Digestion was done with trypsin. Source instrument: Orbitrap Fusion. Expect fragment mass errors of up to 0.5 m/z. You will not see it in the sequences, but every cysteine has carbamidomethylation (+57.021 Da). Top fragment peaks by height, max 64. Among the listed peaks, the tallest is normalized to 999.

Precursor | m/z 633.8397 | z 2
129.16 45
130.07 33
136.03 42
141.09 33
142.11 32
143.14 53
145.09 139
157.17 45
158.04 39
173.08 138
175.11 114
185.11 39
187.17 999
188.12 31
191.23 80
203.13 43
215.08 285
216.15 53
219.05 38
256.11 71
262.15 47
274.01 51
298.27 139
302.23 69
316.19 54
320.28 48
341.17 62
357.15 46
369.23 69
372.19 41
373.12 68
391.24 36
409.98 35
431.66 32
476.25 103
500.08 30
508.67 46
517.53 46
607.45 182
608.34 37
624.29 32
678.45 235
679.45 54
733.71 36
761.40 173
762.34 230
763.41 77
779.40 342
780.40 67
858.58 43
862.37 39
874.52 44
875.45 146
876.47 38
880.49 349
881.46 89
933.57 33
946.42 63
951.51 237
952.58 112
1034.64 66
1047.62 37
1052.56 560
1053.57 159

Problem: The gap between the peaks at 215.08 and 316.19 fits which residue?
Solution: The two peaks differ by 101.11; this matches threonine (T), residue mass 101.05.

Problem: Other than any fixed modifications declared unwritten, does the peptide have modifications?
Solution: No reportable modification.

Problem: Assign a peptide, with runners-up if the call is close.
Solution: TLTATTAMTLSR
Confidence in the match: near certain

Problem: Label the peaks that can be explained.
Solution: 175.11 [y1] | 262.15 [y2] | 476.25 [y4] | 607.45 [y5] | 678.45 [y6] | 779.40 [y7] | 880.49 [y8] | 951.51 [y9] | 1052.56 [y10] | 215.08 [b2] | 316.19 [b3] | 157.17 [y1-H2O] | 357.15 [y3-H2O] | 761.40 [y7-H2O] | 762.34 [y7-NH3] | 862.37 [y8-H2O] | 933.57 [y9-H2O] | 1034.64 [y10-H2O] | 298.27 [b3-H2O] | 369.23 [b4-H2O] | 874.52 [b9-H2O] | 875.45 [b9-NH3] | 187.17 [a2] | 608.34 [y5 13C] | 679.45 [y6 13C] | 780.40 [y7 13C] | 876.47 [b9-NH3 13C] | 881.46 [y8 13C] | 952.58 [y9 13C] | 1053.57 [y10 13C]